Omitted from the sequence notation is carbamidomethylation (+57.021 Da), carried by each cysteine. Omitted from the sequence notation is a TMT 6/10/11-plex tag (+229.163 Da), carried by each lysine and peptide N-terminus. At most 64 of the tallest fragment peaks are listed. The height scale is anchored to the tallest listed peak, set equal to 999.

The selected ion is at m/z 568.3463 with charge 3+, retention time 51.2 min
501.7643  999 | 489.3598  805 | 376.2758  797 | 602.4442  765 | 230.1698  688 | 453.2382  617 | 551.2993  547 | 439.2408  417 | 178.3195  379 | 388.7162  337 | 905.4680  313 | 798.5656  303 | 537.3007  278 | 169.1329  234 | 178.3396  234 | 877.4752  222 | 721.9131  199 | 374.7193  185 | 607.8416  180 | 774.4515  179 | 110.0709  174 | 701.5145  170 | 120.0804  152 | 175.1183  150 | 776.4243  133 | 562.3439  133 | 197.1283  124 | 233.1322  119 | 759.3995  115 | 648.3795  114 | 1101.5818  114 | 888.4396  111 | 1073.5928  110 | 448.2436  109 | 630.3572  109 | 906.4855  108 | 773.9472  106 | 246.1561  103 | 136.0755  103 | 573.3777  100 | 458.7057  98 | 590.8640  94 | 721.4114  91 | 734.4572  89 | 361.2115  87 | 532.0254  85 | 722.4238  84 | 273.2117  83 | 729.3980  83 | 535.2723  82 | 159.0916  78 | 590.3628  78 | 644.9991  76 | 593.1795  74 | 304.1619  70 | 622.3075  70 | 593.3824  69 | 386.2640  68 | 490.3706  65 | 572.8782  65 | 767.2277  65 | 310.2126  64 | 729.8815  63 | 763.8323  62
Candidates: {"RGGFEEPVLLK": "confident"}
Modifications: only the fixed ones; Formula: C73[13C]8H133N17[15N]2O20; Precursor error: -0.7 ppm; Explained intensity: 63%; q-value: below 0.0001; Source protein: Deoxynucleoside triphosphate triphosphohydrolase SAMHD1 (SAMHD1, Q9Y3Z3); Species: Homo sapiens
Assignments: 120.0804: imm F, 169.1329: int. PV-CO, 197.1283: int. PV, 230.1698: whole tag, 310.2126: int. PVL, 376.2758: y1, 388.7162: b5++, 453.2382: b6++, 489.3598: y2, 501.7643: b7++, 551.2993: b8++, 562.3439: parent-H2O+++, 602.4442: y3, 607.8416: b9++, 630.3572: b4-NH3, 701.5145: y4, 759.3995: b5-NH3, 776.4243: b5, 798.5656: y5, 877.4752: a6, 888.4396: b6-NH3, 905.4680: b6, 1073.5928: a8, 1101.5818: b8

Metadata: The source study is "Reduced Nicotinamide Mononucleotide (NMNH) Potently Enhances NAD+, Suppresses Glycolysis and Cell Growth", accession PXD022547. Source species: Homo sapiens. Sample conditions: material: cultured cells. Protein cleavage by trypsin. The spectra come from Orbitrap Fusion Lumos, and fragmentation was by HCD.